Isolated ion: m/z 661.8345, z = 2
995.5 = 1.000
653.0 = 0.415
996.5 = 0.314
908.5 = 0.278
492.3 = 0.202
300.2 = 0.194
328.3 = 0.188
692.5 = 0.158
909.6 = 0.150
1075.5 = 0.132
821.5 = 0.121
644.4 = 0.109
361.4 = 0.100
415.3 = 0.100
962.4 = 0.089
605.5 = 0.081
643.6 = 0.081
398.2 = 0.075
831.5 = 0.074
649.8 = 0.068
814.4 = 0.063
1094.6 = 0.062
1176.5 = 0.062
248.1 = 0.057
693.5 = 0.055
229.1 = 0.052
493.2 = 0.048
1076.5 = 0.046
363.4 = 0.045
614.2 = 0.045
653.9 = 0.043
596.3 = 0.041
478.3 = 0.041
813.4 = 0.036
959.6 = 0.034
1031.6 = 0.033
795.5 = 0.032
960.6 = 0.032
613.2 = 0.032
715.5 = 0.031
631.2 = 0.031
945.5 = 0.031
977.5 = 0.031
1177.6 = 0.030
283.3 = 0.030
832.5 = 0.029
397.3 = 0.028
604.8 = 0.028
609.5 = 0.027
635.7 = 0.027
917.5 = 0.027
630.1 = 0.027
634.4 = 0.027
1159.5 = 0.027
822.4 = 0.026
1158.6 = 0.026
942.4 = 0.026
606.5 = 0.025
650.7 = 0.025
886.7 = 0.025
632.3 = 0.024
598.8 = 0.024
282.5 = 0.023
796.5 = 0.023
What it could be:
  GGNVSSESLMLTK: 99%
Chemical formula: C54H95N15O21S
Precursor mass error: -0.2 ppm
Matched intensity: 82%
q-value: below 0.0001
Peaks accounted for:
* 248.1 = y2
* 361.4 = y3
* 492.3 = y4
* 605.5 = y5
* 692.5 = y6
* 821.5 = y7
* 908.5 = y8
* 995.5 = y9
* 1094.6 = y10
* 604.8 = y11²⁺
* 229.1 = b3
* 328.3 = b4
* 415.3 = b5
* 631.2 = b7
* 831.5 = b9
* 962.4 = b10
* 1075.5 = b11
* 1176.5 = b12
* 977.5 = y9-H2O
* 397.3 = b5-H2O
* 398.2 = b5-NH3
* 613.2 = b7-H2O
* 614.2 = b7-NH3
* 813.4 = b9-H2O
* 814.4 = b9-NH3
* 1158.6 = b12-H2O
* 1159.5 = b12-NH3
* 300.2 = a4
* 653.0 = parent-H2O²⁺
* 493.2 = y4+i
* 606.5 = y5+i
* 693.5 = y6+i
* 822.4 = y7+i
* 832.5 = b9+i
* 909.6 = y8+i
* 996.5 = y9+i
* 1177.6 = b12+i

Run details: The study covers Bathymodiolus thermophilus and Bathymodiolus azoricus. Experimental condition: material: gill tissue. Protein cleavage by trypsin. The fragment scans are low resolution (about ±0.5 m/z).